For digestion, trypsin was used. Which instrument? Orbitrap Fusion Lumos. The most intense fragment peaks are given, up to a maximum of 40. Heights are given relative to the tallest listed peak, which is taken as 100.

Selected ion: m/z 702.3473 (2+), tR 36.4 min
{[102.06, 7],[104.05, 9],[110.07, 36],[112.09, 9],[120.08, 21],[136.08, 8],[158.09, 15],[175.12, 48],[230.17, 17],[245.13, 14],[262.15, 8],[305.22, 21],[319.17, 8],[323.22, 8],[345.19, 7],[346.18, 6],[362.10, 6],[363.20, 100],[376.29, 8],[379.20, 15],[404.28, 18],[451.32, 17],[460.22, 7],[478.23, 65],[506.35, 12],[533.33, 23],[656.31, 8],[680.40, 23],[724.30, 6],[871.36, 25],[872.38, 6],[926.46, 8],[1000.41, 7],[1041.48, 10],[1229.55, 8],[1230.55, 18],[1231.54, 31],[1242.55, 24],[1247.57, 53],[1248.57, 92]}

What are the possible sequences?
[+304.2071]-VEFMDDTSR
Assignment confidence: high

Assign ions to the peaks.
363.20: y3
478.23: y4
175.12: y1
871.36: y7
533.33: b2
680.40: b3
305.22: cleaved tag
120.08: imm(F)
404.28: b1
158.09: y1-NH3
245.13: y2-NH3
1041.48: b6
104.05: imm(M)
112.09: imm(R-NH3)
376.29: a1
262.15: y2
926.46: b5
345.19: y3-H2O
460.22: y4-H2O
1000.41: y8
102.06: imm(E)
362.10: internal MDD
346.18: y3-NH3
724.30: y6